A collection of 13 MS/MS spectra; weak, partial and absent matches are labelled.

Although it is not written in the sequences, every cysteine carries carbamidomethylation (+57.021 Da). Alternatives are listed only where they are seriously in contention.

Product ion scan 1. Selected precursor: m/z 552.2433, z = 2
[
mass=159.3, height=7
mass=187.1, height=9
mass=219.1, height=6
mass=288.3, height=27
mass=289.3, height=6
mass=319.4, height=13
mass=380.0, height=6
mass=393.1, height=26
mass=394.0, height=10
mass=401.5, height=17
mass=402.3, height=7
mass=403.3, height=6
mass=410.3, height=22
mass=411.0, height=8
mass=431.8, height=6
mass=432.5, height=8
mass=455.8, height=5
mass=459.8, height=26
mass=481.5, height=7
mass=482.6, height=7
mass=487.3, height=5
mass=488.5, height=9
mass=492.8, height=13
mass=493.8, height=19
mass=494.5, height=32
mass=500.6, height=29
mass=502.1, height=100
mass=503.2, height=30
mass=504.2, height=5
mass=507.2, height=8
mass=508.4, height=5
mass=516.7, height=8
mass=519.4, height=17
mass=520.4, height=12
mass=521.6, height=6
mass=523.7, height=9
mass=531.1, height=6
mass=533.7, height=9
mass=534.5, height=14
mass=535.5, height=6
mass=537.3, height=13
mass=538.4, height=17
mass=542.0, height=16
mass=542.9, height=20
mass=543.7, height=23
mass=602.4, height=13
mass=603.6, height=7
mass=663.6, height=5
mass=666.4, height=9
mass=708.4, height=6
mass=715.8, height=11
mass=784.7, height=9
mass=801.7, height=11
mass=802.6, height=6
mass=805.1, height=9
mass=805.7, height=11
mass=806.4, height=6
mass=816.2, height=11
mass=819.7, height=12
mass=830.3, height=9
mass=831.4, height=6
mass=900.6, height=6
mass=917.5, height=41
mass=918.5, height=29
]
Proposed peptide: SVSS(+79.97)YPDLR
Match confidence: fairly confident, 85%
Other possibilities: SVS(+79.97)SYPDLR (doubtful, 15%)
Localization is not certain.
Peak assignments under the best match:
* 288.3 = y2
* 500.6 = y4
* 663.6 = y5
* 830.3 = y6
* 917.5 = y7
* 187.1 = b2
* 816.2 = b7
* 819.7 = y7-H3PO4
* 159.3 = a2
* 543.7 = precursor-H2O²⁺

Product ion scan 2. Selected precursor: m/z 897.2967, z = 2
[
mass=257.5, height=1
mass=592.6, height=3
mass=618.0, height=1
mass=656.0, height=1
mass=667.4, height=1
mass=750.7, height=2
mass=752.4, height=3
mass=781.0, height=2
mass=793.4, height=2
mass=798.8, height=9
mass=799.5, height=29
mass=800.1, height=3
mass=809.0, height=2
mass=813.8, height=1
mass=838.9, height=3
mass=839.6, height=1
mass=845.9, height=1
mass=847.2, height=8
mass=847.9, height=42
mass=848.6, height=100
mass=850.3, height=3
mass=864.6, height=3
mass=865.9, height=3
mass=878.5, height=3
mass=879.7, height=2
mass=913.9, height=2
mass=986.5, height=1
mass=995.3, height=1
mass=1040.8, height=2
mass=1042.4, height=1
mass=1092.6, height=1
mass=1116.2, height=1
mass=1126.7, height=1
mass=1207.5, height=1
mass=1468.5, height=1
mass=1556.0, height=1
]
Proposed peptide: unidentified

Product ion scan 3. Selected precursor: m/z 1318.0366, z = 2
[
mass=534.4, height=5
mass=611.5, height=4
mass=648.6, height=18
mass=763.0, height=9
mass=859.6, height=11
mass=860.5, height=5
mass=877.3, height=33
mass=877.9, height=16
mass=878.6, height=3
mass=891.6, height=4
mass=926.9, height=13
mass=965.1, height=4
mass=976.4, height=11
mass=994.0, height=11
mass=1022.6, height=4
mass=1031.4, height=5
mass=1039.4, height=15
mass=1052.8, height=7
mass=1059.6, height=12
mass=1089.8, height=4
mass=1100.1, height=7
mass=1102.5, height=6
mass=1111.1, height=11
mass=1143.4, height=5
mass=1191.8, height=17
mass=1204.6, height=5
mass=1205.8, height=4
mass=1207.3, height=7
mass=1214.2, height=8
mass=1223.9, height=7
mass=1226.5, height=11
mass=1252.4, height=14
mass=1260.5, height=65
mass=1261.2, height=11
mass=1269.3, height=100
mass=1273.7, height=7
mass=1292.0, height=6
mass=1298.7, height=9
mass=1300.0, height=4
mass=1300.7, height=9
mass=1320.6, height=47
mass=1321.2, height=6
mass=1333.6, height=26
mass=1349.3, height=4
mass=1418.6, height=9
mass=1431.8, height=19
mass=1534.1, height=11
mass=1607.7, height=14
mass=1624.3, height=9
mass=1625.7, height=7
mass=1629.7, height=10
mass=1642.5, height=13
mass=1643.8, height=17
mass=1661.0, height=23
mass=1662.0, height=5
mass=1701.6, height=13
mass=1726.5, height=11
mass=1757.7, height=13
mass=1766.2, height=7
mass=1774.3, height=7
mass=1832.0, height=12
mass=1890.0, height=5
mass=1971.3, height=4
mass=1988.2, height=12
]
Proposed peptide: no reliable match

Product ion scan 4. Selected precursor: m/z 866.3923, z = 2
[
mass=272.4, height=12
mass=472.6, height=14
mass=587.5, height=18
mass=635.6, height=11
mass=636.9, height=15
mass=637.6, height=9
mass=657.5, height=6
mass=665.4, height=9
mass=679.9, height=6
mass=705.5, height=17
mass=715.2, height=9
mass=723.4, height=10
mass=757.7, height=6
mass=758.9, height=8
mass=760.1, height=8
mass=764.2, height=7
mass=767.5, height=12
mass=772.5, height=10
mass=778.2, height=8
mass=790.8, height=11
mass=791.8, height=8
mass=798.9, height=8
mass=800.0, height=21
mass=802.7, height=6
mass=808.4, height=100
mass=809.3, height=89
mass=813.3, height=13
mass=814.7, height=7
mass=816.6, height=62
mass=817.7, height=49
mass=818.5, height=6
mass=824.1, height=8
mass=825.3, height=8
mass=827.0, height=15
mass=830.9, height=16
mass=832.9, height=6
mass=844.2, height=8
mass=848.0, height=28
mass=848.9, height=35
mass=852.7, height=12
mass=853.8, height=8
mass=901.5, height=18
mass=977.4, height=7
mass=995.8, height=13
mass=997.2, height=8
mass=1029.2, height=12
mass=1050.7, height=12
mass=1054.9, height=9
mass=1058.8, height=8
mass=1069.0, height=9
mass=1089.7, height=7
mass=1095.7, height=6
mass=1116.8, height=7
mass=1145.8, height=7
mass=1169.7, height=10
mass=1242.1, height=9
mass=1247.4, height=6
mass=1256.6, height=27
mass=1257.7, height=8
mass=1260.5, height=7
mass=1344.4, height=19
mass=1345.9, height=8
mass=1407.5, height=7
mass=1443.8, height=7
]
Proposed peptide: TSVSTS(+79.97)TSSGGLDSLPR
Match confidence: tentative, 45%
Other possibilities: TSVSTSTS(+79.97)SGGLDSLPR (doubtful, 30%); TSVSTST(+79.97)SSGGLDSLPR (doubtful, 15%); TSVS(+79.97)TSTSSGGLDSLPR (doubtful, 5%)
Localization is not certain.
Peak assignments under the best match:
* 272.4 = y2
* 472.6 = y4
* 587.5 = y5
* 757.7 = y7
* 814.7 = y8
* 901.5 = y9
* 1089.7 = y11
* 1256.6 = y12
* 772.5 = y15²⁺
* 1260.5 = b13
* 1257.7 = y12 M+1

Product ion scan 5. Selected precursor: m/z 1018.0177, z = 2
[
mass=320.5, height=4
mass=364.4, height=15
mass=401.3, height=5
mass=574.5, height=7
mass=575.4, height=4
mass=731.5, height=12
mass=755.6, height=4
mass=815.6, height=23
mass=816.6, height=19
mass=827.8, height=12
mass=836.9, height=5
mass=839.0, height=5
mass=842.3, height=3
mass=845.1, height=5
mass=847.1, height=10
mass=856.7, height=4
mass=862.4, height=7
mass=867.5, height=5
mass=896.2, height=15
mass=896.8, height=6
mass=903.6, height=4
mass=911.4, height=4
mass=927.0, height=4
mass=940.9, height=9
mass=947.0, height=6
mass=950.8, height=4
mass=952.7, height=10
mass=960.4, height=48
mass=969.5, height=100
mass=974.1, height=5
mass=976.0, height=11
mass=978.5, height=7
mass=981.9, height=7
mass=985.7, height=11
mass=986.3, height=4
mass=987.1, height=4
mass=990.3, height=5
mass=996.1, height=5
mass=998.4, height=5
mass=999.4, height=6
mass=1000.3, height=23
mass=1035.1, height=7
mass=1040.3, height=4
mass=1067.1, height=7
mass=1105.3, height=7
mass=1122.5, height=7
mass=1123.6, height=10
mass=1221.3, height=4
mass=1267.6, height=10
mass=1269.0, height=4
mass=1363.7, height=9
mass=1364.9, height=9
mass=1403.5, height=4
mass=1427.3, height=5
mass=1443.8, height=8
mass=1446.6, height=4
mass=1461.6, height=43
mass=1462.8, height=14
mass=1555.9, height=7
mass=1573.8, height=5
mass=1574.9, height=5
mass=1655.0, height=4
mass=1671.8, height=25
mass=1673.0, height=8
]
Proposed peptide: LIHPLPPAITS(+79.97)PETSPER
Match confidence: fairly confident, 85%
Other possibilities: LIHPLPPAITSPETS(+79.97)PER (doubtful, 10%)
Localization is not certain.
Peak assignments under the best match:
* 401.3 = y3
* 815.6 = y7
* 1267.6 = y11
* 1364.9 = y12
* 1461.6 = y13
* 731.5 = y13²⁺
* 1671.8 = y15
* 364.4 = b3
* 574.5 = b5
* 952.7 = b9
* 985.7 = y9-H3PO4
* 1363.7 = y13-H3PO4
* 1443.8 = y13-H2O
* 1573.8 = y15-H3PO4
* 1655.0 = y15-NH3
* 827.8 = y15-H2O²⁺
* 896.2 = y16-H2O²⁺
* 969.5 = precursor-H3PO4²⁺
* 1462.8 = y13 M+1
* 1673.0 = y15 M+1

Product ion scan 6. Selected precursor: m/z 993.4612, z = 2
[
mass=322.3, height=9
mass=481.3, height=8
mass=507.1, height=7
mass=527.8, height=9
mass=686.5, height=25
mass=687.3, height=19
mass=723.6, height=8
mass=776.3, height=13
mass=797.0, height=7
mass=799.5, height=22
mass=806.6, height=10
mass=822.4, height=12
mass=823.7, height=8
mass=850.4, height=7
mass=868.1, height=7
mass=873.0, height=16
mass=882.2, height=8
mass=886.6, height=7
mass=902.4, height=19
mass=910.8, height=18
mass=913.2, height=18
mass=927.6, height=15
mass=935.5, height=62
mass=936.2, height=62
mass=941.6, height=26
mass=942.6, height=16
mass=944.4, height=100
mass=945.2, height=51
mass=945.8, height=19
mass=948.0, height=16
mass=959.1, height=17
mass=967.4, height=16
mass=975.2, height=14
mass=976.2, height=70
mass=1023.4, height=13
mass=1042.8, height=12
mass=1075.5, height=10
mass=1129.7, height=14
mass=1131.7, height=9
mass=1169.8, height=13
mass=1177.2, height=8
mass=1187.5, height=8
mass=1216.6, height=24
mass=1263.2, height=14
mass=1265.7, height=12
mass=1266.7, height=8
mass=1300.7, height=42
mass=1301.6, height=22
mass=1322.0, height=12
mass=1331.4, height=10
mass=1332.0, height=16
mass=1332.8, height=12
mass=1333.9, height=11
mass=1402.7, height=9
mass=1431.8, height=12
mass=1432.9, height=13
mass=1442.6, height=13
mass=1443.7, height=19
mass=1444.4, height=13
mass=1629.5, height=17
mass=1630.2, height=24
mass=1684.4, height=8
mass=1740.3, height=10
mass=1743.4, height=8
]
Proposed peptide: NLEGIQDSSDQITTS(+79.97)LGK
Match confidence: tentative, 50%
Other possibilities: NLEGIQDSSDQITT(+79.97)SLGK (doubtful, 25%); NLEGIQDSSDQIT(+79.97)TSLGK (doubtful, 20%)
Localization is not certain.
Peak assignments under the best match:
* 686.5 = y6
* 799.5 = y7
* 927.6 = y8
* 1042.8 = y9
* 1129.7 = y10
* 1216.6 = y11
* 936.2 = y17²⁺
* 1187.5 = b11
* 1300.7 = b12
* 1442.6 = y13-NH3
* 806.6 = y15-H2O²⁺
* 1301.6 = b12 M+1

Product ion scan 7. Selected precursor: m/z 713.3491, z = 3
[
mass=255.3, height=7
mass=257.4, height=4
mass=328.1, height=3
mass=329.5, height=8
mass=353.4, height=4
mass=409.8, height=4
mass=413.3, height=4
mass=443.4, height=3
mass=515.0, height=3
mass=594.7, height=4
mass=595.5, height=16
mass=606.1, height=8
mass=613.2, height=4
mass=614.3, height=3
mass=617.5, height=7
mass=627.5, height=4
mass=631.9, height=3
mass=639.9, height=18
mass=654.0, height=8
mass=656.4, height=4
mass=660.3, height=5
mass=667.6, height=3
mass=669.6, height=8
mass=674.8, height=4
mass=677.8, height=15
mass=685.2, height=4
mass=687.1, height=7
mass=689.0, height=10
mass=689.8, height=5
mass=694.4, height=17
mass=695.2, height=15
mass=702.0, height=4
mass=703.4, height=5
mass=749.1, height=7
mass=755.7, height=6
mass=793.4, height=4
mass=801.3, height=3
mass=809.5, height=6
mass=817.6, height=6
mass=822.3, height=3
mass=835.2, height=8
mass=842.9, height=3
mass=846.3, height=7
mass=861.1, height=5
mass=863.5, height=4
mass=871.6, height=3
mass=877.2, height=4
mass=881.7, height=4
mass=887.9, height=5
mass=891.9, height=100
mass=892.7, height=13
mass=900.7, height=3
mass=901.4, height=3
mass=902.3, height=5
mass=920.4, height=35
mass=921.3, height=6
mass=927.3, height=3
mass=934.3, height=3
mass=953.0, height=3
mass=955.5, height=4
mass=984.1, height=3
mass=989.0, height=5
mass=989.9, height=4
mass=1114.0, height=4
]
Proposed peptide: no reliable match

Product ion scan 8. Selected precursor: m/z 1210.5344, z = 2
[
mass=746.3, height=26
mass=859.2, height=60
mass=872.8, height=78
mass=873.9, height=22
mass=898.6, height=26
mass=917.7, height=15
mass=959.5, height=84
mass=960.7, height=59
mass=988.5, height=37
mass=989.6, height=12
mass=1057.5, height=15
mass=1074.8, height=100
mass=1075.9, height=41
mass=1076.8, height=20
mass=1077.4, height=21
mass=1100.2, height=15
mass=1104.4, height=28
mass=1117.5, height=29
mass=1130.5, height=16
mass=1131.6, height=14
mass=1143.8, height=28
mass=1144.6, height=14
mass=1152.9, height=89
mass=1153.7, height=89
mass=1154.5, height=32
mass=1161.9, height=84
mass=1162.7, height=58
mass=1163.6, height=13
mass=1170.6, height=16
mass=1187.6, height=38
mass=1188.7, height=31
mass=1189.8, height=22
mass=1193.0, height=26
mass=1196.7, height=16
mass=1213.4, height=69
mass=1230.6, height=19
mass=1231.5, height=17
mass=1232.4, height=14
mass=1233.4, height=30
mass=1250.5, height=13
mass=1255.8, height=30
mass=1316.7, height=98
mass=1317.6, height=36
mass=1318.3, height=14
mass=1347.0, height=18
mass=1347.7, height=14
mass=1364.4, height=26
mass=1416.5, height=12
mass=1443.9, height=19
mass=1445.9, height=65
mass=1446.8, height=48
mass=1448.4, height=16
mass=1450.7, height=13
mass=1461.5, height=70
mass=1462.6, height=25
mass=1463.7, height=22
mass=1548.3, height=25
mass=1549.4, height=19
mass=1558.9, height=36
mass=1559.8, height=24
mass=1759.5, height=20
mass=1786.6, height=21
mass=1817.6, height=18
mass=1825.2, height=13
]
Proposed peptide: no reliable match

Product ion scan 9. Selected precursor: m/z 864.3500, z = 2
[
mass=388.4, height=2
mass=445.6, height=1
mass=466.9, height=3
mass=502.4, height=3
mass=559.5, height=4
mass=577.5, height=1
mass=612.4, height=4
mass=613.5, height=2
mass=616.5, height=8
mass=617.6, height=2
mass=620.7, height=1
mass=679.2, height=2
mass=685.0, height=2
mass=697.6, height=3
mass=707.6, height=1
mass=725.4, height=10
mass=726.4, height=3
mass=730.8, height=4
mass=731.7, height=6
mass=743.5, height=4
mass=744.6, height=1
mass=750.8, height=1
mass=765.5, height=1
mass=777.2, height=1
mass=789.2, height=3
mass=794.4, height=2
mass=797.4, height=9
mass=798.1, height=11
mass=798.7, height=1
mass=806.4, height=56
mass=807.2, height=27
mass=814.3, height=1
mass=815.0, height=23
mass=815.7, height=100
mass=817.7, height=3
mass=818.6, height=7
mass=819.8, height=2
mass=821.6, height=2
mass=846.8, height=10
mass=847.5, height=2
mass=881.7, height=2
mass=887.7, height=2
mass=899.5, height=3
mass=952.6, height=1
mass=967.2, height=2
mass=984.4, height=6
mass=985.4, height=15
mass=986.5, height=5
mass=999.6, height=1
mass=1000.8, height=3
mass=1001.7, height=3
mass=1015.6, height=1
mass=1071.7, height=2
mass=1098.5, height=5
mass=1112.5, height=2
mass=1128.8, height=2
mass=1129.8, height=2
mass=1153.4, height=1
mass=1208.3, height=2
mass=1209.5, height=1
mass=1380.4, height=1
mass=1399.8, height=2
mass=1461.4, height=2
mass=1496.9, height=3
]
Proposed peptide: ENEEQLS(+79.97)SN(+0.98)GGGGGVGR
Match confidence: fairly confident, 85%
Other possibilities: ENEEQLSS(+79.97)N(+0.98)GGGGGVGR (doubtful, 15%)
Localization is not certain.
Peak assignments under the best match:
* 388.4 = y4
* 559.5 = y7
* 616.5 = y8
* 818.6 = y10
* 985.4 = y11
* 1098.5 = y12
* 743.5 = b6
* 1112.5 = b9
* 1496.9 = b15
* 612.4 = b5-H2O
* 725.4 = b6-H2O
* 899.5 = b8-H3PO4
* 1071.7 = b10-H3PO4
* 815.7 = precursor-H3PO4²⁺
* 617.6 = y8 M+1
* 744.6 = b6 M+1
* 986.5 = y11 M+1

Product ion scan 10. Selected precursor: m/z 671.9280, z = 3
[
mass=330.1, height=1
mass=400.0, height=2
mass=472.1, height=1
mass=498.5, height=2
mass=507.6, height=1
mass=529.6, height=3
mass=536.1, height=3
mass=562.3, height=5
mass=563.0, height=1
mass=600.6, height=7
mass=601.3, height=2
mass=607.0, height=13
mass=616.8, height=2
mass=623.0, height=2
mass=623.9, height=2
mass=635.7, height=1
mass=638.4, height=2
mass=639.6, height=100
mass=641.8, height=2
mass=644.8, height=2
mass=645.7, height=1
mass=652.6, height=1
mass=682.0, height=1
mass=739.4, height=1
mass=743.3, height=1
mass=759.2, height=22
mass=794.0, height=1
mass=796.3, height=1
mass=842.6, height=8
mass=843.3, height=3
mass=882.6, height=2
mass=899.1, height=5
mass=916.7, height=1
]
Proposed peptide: unidentified

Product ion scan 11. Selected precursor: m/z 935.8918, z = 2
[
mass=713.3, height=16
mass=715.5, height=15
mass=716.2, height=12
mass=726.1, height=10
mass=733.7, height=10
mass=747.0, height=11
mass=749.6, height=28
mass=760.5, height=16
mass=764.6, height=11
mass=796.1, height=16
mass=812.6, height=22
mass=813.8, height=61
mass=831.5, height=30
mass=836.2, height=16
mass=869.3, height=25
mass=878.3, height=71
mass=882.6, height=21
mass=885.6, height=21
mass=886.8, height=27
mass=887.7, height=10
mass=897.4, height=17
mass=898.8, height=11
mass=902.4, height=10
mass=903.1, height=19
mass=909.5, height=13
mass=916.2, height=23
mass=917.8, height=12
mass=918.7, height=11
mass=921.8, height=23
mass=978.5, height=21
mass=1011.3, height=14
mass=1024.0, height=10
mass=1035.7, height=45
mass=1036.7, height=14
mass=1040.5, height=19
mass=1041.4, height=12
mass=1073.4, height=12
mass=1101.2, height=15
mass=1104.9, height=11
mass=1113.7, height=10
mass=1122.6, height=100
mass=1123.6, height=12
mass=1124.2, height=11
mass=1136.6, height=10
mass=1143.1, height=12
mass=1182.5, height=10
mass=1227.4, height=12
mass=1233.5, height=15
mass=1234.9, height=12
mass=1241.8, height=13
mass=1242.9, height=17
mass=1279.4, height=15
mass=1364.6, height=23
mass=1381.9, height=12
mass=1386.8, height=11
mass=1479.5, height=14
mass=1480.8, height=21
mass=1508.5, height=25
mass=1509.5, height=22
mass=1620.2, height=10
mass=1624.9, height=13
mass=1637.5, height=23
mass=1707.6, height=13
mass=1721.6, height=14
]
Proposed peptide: YVEDLESGFSS(+79.97)DVESK
Match confidence: tentative, 55%
Other possibilities: YVEDLESGFS(+79.97)SDVESK (doubtful, 25%); YVEDLESGFSSDVES(+79.97)K (doubtful, 20%)
Localization is not certain.
Peak assignments under the best match:
* 831.5 = y7
* 978.5 = y8
* 1035.7 = y9
* 1122.6 = y10
* 1364.6 = y12
* 1479.5 = y13
* 749.6 = b6
* 1040.5 = b9
* 1036.7 = y9 M+1
* 1041.4 = b9 M+1
* 1123.6 = y10 M+1

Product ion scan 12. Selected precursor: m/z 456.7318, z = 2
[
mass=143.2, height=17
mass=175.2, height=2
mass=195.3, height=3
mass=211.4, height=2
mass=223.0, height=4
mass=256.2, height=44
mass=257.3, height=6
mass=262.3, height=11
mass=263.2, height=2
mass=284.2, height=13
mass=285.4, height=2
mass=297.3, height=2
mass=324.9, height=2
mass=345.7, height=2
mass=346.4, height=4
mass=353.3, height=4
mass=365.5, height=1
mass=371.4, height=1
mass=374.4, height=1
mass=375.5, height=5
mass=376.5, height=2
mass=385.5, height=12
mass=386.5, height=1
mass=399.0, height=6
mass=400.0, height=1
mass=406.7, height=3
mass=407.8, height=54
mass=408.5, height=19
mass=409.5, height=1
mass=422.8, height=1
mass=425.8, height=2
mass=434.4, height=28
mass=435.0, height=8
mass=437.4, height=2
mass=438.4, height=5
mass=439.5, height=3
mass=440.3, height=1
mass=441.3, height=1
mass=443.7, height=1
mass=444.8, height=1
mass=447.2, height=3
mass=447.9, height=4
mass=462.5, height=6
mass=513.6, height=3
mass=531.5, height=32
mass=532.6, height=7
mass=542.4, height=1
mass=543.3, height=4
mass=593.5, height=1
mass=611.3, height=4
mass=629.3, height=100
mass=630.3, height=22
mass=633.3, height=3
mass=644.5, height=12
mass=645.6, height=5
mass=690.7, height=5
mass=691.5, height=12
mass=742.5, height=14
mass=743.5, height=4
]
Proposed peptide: ALVSIS(+79.97)SR
Match confidence: leaning, 65%
Other possibilities: ALVS(+79.97)ISSR (doubtful, 25%)
Localization is not certain.
Peak assignments under the best match:
* 175.2 = y1
* 262.3 = y2
* 629.3 = y5
* 284.2 = b3
* 531.5 = y5-H3PO4
* 611.3 = y5-H2O
* 353.3 = b4-H2O
* 633.3 = b6-H2O
* 256.2 = a3
* 407.8 = precursor-H3PO4²⁺
* 532.6 = y5-H3PO4 M+1

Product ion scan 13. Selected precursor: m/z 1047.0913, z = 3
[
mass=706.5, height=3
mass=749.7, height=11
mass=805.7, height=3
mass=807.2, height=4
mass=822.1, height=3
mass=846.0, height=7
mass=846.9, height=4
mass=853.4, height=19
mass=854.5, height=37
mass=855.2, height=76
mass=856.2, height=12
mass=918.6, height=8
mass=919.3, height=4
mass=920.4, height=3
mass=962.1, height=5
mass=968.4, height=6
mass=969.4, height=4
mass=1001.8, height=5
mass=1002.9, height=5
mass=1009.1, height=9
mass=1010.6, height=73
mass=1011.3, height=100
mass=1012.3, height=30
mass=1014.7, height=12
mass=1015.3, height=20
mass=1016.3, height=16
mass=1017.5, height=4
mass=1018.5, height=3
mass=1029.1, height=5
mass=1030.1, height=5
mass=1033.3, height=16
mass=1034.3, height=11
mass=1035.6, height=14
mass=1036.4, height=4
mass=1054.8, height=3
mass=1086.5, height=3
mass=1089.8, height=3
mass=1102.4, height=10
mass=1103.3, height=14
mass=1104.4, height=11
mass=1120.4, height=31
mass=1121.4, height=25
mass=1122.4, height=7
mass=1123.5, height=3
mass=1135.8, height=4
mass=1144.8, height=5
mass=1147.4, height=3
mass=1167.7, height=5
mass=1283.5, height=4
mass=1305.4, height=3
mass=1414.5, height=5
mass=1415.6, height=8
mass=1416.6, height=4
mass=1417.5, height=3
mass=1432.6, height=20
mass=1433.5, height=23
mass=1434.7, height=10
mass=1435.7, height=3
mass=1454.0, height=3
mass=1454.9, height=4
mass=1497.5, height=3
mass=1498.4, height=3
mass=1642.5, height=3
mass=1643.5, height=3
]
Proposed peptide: not identified

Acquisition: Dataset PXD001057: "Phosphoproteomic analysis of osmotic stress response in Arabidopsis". Material from Arabidopsis thaliana was analysed. The instrument was LTQ Orbitrap. Fragments were measured at unit resolution, so match them within 0.5 m/z.